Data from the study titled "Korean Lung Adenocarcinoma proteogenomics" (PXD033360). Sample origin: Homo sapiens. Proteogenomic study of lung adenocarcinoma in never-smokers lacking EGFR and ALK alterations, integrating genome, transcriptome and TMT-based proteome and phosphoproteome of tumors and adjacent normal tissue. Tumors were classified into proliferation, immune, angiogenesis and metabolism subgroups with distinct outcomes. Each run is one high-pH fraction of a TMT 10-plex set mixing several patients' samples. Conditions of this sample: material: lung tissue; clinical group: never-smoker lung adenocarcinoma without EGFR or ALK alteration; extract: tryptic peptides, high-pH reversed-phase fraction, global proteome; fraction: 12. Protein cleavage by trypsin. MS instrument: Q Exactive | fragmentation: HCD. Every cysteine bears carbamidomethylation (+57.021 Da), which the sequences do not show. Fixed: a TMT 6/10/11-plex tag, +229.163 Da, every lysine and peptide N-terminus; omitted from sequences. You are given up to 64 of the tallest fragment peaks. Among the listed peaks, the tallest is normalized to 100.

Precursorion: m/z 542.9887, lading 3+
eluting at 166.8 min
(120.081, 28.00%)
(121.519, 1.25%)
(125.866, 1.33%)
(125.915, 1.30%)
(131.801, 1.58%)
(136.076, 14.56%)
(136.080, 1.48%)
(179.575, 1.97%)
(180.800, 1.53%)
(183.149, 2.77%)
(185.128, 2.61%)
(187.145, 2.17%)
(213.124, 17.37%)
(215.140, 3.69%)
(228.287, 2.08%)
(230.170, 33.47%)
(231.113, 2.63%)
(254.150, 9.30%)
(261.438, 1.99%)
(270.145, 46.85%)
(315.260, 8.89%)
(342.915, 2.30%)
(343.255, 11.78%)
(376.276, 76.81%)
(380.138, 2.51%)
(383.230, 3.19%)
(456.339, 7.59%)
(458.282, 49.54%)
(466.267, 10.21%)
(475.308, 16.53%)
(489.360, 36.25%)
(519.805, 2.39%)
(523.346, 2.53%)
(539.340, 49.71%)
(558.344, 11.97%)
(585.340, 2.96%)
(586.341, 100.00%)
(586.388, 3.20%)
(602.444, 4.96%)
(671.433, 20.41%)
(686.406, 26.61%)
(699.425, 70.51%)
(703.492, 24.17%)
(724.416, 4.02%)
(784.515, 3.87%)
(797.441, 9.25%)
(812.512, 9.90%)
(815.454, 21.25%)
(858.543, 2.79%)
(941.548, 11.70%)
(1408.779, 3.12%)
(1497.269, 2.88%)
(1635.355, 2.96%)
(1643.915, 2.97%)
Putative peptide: LDQLIEFYK, probability 99%
Modifications: only the fixed ones; Formula: C72[13C]8H125N13[15N]2O20; Monoisotopic mass: 1625.9434 Da; Matched intensity: 70%; Source protein: Phosphatidylinositol 3,4,5-trisphosphate 5-phosphatase 1 (INPP5D, Q92835); Protein's organism: Homo sapiens
Fragment ions:
y1: 376.28
y2: 539.34
y3: 686.41
y4: 815.45
y7^2+: 585.34
b1: 343.26
b2: 458.28
b3: 586.34
b4: 699.43
b5: 812.51
b6: 941.55
y4-H2O: 797.44
a1: 315.26
a3: 558.34
a4: 671.43
a5: 784.52
imm F: 120.08
imm Y: 136.08
tag ion: 230.17